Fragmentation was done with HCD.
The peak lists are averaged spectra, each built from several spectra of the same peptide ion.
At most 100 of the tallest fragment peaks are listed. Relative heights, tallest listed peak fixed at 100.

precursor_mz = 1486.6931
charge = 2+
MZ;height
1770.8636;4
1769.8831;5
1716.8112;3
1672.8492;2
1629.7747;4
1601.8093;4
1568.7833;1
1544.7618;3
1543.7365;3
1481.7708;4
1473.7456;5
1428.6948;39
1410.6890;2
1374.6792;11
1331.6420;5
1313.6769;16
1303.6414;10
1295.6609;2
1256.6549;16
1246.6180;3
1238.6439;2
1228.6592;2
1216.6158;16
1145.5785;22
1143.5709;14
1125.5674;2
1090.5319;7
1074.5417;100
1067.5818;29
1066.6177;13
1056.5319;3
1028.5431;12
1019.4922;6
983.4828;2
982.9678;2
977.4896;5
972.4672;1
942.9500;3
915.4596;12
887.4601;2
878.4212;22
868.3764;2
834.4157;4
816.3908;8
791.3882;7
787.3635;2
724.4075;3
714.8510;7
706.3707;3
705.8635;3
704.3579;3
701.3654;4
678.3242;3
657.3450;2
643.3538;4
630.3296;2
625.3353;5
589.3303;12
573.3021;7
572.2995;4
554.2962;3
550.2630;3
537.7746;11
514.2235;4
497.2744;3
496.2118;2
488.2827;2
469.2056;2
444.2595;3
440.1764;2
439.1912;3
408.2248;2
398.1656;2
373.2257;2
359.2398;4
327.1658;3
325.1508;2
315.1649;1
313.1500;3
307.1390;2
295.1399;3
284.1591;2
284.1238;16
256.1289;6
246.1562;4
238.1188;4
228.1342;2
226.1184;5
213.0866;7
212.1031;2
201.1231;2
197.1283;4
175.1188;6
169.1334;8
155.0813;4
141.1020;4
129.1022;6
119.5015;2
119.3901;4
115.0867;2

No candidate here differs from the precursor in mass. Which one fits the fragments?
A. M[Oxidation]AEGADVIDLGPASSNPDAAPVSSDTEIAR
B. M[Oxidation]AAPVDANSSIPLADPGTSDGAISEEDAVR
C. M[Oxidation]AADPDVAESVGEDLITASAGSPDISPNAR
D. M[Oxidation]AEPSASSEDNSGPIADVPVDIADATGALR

Pick A, M[Oxidation]AEGADVIDLGPASSNPDAAPVSSDTEIAR. The number of matched b and y ions is 17 for A, 1 for B, 4 for C and 3 for D.

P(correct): 98%
Annotation:
155.08  b2-CH4SO
169.13  internal-PV-CO
175.12  y1
197.13  internal-PV
212.10  internal-NP
213.09  internal-PD
226.12  internal-GPA
238.12  internal-PAS-H2O
246.16  y2
256.13  internal-PAS
284.12  b3-CH4SO
284.16  internal-PVS
313.15  internal-GPAS
359.24  y3
398.17  internal-NPDA
488.28  y4
572.30  y5-NH3
589.33  y5
704.36  y6
791.39  y7
878.42  y8
942.95  y19^2
977.49  y9
1019.49  y21-NH3^2
1056.53  y10-H2O
1074.54  y10
1145.58  y11
1216.62  y12
1331.64  y13
1410.69  y14-H2O
1428.69  y14
1629.77  y16
1716.81  y17